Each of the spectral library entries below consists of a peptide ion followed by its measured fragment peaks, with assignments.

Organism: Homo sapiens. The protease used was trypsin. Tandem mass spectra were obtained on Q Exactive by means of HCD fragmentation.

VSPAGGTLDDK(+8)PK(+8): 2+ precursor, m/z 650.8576
(101.072, 39) (102.055, 141) (110.071, 79) (115.087, 69)
(120.095, 33) (129.102, 114) (137.105, 32) (137.116, 416) [y1-H2O]
(141.102, 548) (155.127, 80) [y1] (157.097, 108) (159.113, 204) [a2]
(167.081, 43) (167.104, 38) (169.097, 574) [b2-H2O] (169.133, 87)
(175.119, 41) (185.091, 159) (185.127, 493) (187.108, 153) [b2]
(195.077, 114) (195.113, 34) (197.128, 76) (201.125, 40)
(202.130, 128) (213.086, 186) (215.139, 551) (220.154, 70)
(226.118, 167) [int PAG] (227.102, 68) (234.169, 89) [y2-H2O] (243.133, 478)
(252.141, 33) (252.179, 476) [y2] (256.129, 72) [int SPA] (266.150, 42) [b3-H2O]
(280.166, 130) (283.142, 38) [int PAGG] (314.169, 34) (366.175, 72)
(370.163, 72) (372.175, 108) (384.182, 74) (385.207, 42)
(388.288, 186) [y3] (395.193, 41) (409.207, 71) (412.708, 131)
(437.205, 41) (455.206, 32) (468.225, 84) (477.232, 133)
(482.223, 66) (499.248, 444) (503.315, 172) [y4] (509.280, 79) [y10++]
(519.775, 70) (532.747, 194) (540.299, 82) (541.752, 306)
(548.801, 212) [y11-H2O++] (557.312, 121) (557.806, 999) [y11++] (575.288, 41)
(584.302, 145) (584.793, 41) (589.287, 77) (598.294, 674)
(601.322, 174) [y12++] (612.295, 82) (615.885, 37) (618.339, 79) [y5]
(628.292, 161) (638.269, 43) (669.341, 42) (697.335, 105)
(698.350, 34) (727.325, 111) (731.422, 88) [y6] (740.366, 32)
(741.375, 308) (751.359, 278) (779.395, 101) (796.401, 42)
(807.385, 270) (824.412, 90) (832.466, 34) [y7] (863.428, 41)
(889.490, 107) [y8] (928.509, 36) [y9-H2O] (935.439, 79) (945.504, 89)
(946.514, 618) [y9] (953.454, 362) (999.540, 38) [y10-H2O] (1017.552, 453) [y10]
(1064.479, 38) (1082.495, 262) (1114.612, 159) [y11] (1115.599, 68)
Estimated confidence: firm

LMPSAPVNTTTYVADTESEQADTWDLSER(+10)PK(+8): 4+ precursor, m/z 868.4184
(101.071, 64) [immonium Q] (102.055, 59) [immonium E] (119.050, 54) (120.081, 89)
(124.112, 75) (136.076, 999) [immonium Y] (143.118, 52) (157.097, 79) [int PS-CO]
(167.081, 168) [int PS-H2O] (169.133, 948) [int PV-CO] (180.102, 85) (185.092, 165) [int PS]
(185.164, 94) (193.097, 94) (197.128, 96) [int PV] (199.071, 73) [int DT-H2O]
(213.159, 65) (217.081, 117) [int DT] (217.137, 692) [a2] (231.097, 66) [int TE]
(235.144, 123) [int YV-CO] (237.122, 95) [int TY-CO] (238.118, 237) [int PSA-H2O] (245.132, 261) [b2]
(252.179, 65) [y2] (256.129, 186) [int PSA] (263.139, 67) [int YV] (264.134, 90)
(265.116, 70) [int TY] (270.108, 59) [int ADT-H2O] (286.140, 60) [int VAD] (288.118, 60) [int ADT]
(311.171, 161) [int PVN] (328.111, 52) (334.175, 87) [int YVA] (345.139, 54) [int SEQ]
(366.687, 104) (375.692, 76) (394.212, 52) (399.150, 60)
(400.266, 54) (412.219, 54) [int PVNT] (417.210, 221) (418.290, 80) [y3]
(426.216, 196) (452.250, 141) [int PSAPV] (494.260, 111) (500.255, 59) [b5]
(507.747, 131) (548.271, 51) (566.292, 134) [y9-H2O++] (592.276, 61)
(596.302, 62) (616.343, 80) [y5-H2O] (634.364, 139) [y5] (649.322, 88)
(667.341, 68) (671.385, 95) (681.392, 173) (729.427, 99) [y6-H2O]
(732.365, 54) [y12++] (747.449, 192) [y6] (831.386, 112) [y14-H2O++] (833.419, 92)
(835.432, 83) (839.465, 85) (840.399, 102) [y14++] (844.454, 84) [y7-H2O]
(851.426, 182) (862.478, 131) [y7] (946.938, 70) [y16-NH3++] (955.446, 77) [y16++]
(976.960, 133) (1003.951, 97) [y17-H2O++] (1004.449, 134) [y17-NH3++] (1012.482, 58)
(1012.964, 136) [y17++] (1014.486, 86) (1015.476, 51) (1030.479, 65)
(1032.504, 77) (1039.474, 158) [y18-H2O++] (1039.969, 221) [y18-NH3++] (1045.573, 81)
(1048.486, 246) [y18++] (1070.510, 65) (1089.005, 95) [y19-H2O++] (1098.008, 85) [y19++]
(1131.580, 100) [y9-H2O] (1149.595, 145) [y9] (1171.566, 65) (1180.043, 71)
(1183.536, 64) (1230.570, 52) (1246.616, 72) [y10-H2O] (1264.636, 110) [y10]
(1317.640, 70) [y11-H2O] (1335.663, 101) [y11] (1445.691, 50) [y12-H2O] (1446.701, 63) [y12-NH3]
Estimated confidence: firm

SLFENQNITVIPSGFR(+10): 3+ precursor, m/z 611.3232
(101.071, 150) [immonium Q] (102.055, 74) [immonium E] (110.071, 54) (116.017, 40)
(120.081, 472) [immonium F] (129.066, 47) (129.102, 58) (130.086, 31)
(133.043, 91) (136.075, 374) (141.066, 34) (143.117, 44)
(147.112, 50) (155.118, 33) (159.076, 34) (159.091, 31)
(167.092, 125) (167.104, 30) (171.113, 32) (173.128, 625) [a2]
(175.118, 87) (183.113, 57) [b2-H2O] (185.092, 36) [int PS] (185.127, 158) [y1]
(185.164, 49) (196.144, 41) (197.128, 85) [int IT-H2O] (199.071, 28)
(200.139, 79) [int NI-CO] (201.123, 339) [b2] (211.108, 27) (214.154, 73)
(215.139, 34) [int IT] (217.081, 35) (217.133, 28) (225.123, 30)
(226.081, 50) (228.134, 148) [int NI] (229.118, 101) (230.076, 41)
(233.165, 61) (235.143, 199) (239.095, 39) (242.149, 59)
(243.108, 86) [int NQ] (249.122, 52) [int FE-CO] (263.138, 110) (277.118, 73) [int FE]
(285.009, 39) (287.153, 155) [y5++] (288.202, 252) (299.062, 40)
(309.129, 110) (311.171, 27) (348.191, 56) [b3] (355.069, 149)
(357.068, 28) (357.149, 38) [int NQN] (361.185, 43) (371.194, 41)
(386.204, 41) (389.217, 32) [y3] (391.199, 112) (408.188, 32)
(415.194, 28) (430.218, 78) (455.167, 27) (458.230, 37)
(472.194, 59) (476.247, 131) [y4] (477.237, 45) [b4] (490.267, 34)
(519.214, 48) [int FENQ] (537.252, 28) (555.281, 149) (560.243, 52)
(572.303, 85) (573.301, 999) [y5] (598.278, 36) (601.232, 110)
(631.280, 28) (645.351, 28) (670.253, 76) (686.383, 222) [y6]
(702.313, 33) [b6-NH3] (719.331, 44) [b6] (761.263, 138) (762.255, 40)
(785.453, 198) [y7] (816.339, 41) (817.403, 91) (833.375, 67) [b7]
(859.428, 319) (874.344, 64) (886.500, 272) [y8] (888.439, 74)
(946.463, 35) [b8] (970.534, 89) (972.509, 78) (1100.565, 29)
Estimated confidence: firm

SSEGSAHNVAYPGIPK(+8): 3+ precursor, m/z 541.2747
(101.071, 249) (102.055, 493) [immonium E] (108.119, 52) (110.072, 296) [immonium H]
(120.081, 127) (129.066, 246) (129.102, 96) (130.050, 40)
(130.087, 50) (133.043, 34) (136.076, 286) [immonium Y] (137.103, 108)
(137.116, 360) [y1-H2O] (143.117, 48) (147.076, 421) [a2] (147.113, 99)
(155.081, 122) (155.127, 290) [y1] (157.061, 145) [b2-H2O] (157.133, 49)
(167.093, 32) (171.076, 30) (173.129, 42) (175.071, 224) [b2]
(175.119, 65) (185.128, 90) (187.144, 73) (189.087, 76)
(197.128, 41) (199.071, 77) (199.180, 328) (201.124, 30)
(212.148, 56) (217.082, 54) (221.128, 32) (226.082, 123)
(227.066, 55) (227.175, 54) (233.165, 30) (234.169, 178) [y2-H2O]
(237.123, 43) (240.098, 49) (240.170, 47) (241.081, 30)
(242.149, 74) (244.092, 176) (251.150, 35) (251.177, 31)
(252.108, 41) (252.179, 999) [y2] (256.166, 40) (260.175, 46) [y5++]
(260.196, 40) (268.165, 49) [int PGI] (280.129, 35) (286.103, 70) [b3-H2O]
(297.156, 79) (325.153, 70) (335.149, 31) (355.124, 43)
(372.149, 32) (397.256, 85) (403.233, 31) (429.753, 84)
(467.210, 37) (476.226, 46) (479.332, 38) (481.230, 30)
(482.198, 31) (483.183, 38) (498.211, 97) (507.327, 62)
(519.338, 192) [y5] (525.312, 54) (552.303, 42) [y10++] (578.232, 44)
(596.241, 40) (598.313, 32) (614.287, 40) (626.271, 118)
(637.304, 51) (638.396, 40) (659.851, 33) [y13++] (677.294, 34)
(682.399, 43) [y6] (688.847, 40) (689.338, 46) (695.305, 40)
(726.286, 39) (739.354, 124) (748.327, 67) (753.444, 47) [y7]
(766.340, 39) (800.367, 47) (838.418, 41) (895.496, 35)
(929.407, 66) (940.407, 36) [b10] (966.541, 36) [y9] (1067.499, 46)
Estimated confidence: firm

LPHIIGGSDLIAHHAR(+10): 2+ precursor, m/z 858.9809
(101.072, 40) (102.055, 62) (110.071, 745) [immonium H] (129.102, 200)
(136.076, 45) (137.116, 136) (138.066, 69) (147.112, 153)
(166.061, 113) (178.134, 69) (183.149, 191) [a2] (185.127, 183) [y1]
(209.102, 40) [int AH] (211.145, 71) [b2] (217.136, 34) (223.155, 923) [int HI-CO]
(227.102, 41) (235.118, 570) [int PH] (241.082, 37) (251.150, 664) [int HI]
(256.163, 63) [y2] (330.193, 223) [b3-H2O] (346.224, 252) (348.202, 761) [b3]
(357.248, 56) (364.234, 119) [int HII] (392.227, 66) (393.219, 98) [y3]
(433.291, 181) [a4] (461.284, 389) [b4] (525.336, 39) (530.282, 71) [y4]
(546.374, 67) [a5] (574.369, 56) [b5] (601.316, 126) [y5] (736.753, 64)
(753.906, 239) [y14++] (763.600, 145) (783.699, 42) (802.431, 167) [y15++]
(826.455, 62) (827.478, 126) [y7] (828.461, 67) (850.480, 49) [precursor-NH3++]
(942.501, 48) [y8] (996.499, 131) (1086.558, 174) [y10] (1143.585, 704) [y11]
(1256.417, 46) (1256.671, 999) [y12] (1369.757, 344) [y13] (1370.741, 188)
(1506.780, 109) (1507.804, 45)
Estimated confidence: firm